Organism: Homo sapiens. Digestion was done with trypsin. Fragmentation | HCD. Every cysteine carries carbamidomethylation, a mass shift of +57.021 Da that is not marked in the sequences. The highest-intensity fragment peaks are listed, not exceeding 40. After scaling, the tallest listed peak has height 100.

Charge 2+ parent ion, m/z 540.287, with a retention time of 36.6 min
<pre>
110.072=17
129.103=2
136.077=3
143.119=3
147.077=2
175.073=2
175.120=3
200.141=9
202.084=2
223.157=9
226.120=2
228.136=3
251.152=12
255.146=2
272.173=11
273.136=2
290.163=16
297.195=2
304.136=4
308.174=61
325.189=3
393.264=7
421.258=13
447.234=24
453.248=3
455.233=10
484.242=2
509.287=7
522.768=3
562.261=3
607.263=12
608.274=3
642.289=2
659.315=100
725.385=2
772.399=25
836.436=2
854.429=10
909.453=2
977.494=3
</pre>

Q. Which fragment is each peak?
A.
- 175.120: y1 +R
- 447.234: y5
- 562.261: y6 +D
- 659.315: y7 +P
- 772.399: y8 +L
- 909.453: y9 +H
- 455.233: y9 2+
- 308.174: b3 +GLH
- 421.258: b4 +L
- 642.289: y7-NH3
- 290.163: b3-H2O
- 143.119: a2
- 393.264: a4
- 202.084: int(GSG)
- 223.157: int(LH-CO)
- 251.152: int(LH)
- 110.072: immonium H

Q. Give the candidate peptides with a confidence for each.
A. GLHLPDAGSGR
Match probability: 99%